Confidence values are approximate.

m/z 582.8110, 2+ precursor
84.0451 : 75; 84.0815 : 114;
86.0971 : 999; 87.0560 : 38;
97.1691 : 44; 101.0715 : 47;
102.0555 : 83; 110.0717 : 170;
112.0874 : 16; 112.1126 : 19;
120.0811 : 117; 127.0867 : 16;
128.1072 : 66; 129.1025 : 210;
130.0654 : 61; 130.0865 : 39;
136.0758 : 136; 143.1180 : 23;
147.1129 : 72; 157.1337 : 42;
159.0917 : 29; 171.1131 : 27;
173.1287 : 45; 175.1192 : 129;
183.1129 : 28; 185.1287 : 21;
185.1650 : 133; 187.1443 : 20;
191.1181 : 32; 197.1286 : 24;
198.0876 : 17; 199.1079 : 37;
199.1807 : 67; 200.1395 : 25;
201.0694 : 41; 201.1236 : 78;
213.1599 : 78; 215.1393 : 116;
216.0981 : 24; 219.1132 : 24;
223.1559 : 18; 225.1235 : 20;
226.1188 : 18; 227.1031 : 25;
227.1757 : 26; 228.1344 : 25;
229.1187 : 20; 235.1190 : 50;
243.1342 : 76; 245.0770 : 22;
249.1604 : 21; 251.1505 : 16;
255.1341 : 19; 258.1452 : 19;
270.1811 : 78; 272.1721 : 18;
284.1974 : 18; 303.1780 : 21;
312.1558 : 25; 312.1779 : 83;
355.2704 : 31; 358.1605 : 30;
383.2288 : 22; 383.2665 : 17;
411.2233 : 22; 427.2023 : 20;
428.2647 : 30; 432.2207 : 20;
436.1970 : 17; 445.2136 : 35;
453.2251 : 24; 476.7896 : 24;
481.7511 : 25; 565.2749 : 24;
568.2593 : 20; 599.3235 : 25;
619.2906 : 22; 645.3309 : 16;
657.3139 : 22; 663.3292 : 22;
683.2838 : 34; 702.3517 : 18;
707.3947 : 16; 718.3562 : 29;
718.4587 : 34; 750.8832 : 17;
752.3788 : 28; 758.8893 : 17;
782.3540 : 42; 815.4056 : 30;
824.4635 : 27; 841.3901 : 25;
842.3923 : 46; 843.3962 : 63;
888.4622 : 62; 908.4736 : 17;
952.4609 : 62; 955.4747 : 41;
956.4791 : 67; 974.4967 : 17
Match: VLGLVDVM(ox)M(ox)R, very high, 99%
PTMs: oxidation on M8 and oxidation on M9
Theoretical neutral mass: 1163.6043 Da
Share of listed intensity explained: 34%
Backbone bonds with an ion: 6 of 9
Source protein: Protein TRC8 homolog (Trc8, Q7KRW1)
Location: 7-16
Explained peaks: 175.1192 -> y1 | 568.2593 -> y4 | 683.2838 -> y5 | 782.3540 -> y6 | 952.4609 -> y8 | 213.1599 -> b2 | 270.1811 -> b3 | 383.2665 -> b4 | 619.2906 -> y5-64 | 718.3562 -> y6-64 | 888.4622 -> y8-64 | 185.1650 -> a2 | 355.2704 -> a4 | 284.1974 -> int. LGL | 86.0971 -> immonium L/I | 112.0874 -> immonium R-17

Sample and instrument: Sample species: Drosophila melanogaster. Sample details: strain: S2R+; material: cells; genotype: control knockdown (lacZ dsRNA). The protein sample was treated with trypsin for digestion. Fragmentation by HCD; spectra measured on Q Exactive Plus.